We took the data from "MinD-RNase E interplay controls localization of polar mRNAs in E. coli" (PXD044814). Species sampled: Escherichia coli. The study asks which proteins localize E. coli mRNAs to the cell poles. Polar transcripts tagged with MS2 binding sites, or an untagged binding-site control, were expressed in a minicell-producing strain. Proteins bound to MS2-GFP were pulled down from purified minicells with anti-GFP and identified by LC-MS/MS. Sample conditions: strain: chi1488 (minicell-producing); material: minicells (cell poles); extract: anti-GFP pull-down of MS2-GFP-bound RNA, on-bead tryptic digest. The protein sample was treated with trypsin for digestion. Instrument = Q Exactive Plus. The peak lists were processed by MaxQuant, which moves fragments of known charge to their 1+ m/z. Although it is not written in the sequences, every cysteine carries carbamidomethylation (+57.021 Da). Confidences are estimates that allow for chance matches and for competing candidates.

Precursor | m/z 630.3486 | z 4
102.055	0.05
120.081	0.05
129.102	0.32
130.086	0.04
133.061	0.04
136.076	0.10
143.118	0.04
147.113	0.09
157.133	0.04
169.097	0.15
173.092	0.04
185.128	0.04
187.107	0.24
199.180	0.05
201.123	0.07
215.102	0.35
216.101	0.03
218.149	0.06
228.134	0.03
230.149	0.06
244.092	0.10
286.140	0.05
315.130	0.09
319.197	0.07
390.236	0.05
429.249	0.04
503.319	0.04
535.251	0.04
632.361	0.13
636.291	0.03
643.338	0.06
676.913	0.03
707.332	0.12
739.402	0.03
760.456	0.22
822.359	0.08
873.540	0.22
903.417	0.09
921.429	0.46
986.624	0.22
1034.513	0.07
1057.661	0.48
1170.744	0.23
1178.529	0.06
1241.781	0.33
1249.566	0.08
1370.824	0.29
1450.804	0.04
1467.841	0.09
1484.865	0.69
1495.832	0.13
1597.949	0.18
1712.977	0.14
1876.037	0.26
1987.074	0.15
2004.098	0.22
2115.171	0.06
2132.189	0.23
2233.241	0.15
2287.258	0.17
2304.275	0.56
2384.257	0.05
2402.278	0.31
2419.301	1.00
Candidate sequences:
#1 VDATKQYDINEAIALLKELATAK, 0.99
PTMs: none; Calculated mass: 2517.3690 Da; Explained intensity: 90%; Bond coverage: 22 of 22; Organism: Escherichia coli
Ions assigned:
  2419.301 y22
  1484.865 y14
  2304.275 y21
  1057.661 y10
  921.429 b8
  215.102 b2
  1241.781 y12
  129.102 y1-H2O
  2402.278 y22-NH3
  1370.824 y13
  1876.037 y17
  187.107 a2
  1170.744 y11
  2132.189 y19
  873.540 y8
  2004.098 y18
  760.456 y7
  986.624 y9
  1597.949 y15
  2287.258 y21-NH3
  2233.241 y20
  1987.074 y18-NH3
  1712.977 y16
  632.361 y6
  244.092 int NE
  136.076 immonium Y
  315.130 int NEA
  147.113 y1
  1467.841 y14-NH3
  903.417 b8-H2O
  1034.513 b9
  201.123 y2-NH3
  319.197 y3
  218.149 y2
  230.149 int TK
  643.338 b6
  2115.171 y19-NH3
  286.140 b3
  102.055 immonium E
  390.236 y4
  185.128 int AI
  503.319 y5
  130.086 y1-NH3
  173.092 int AT
  157.133 int AI-CO
  535.251 int KQYD
  676.913 y13-H2O++
  228.134 int IN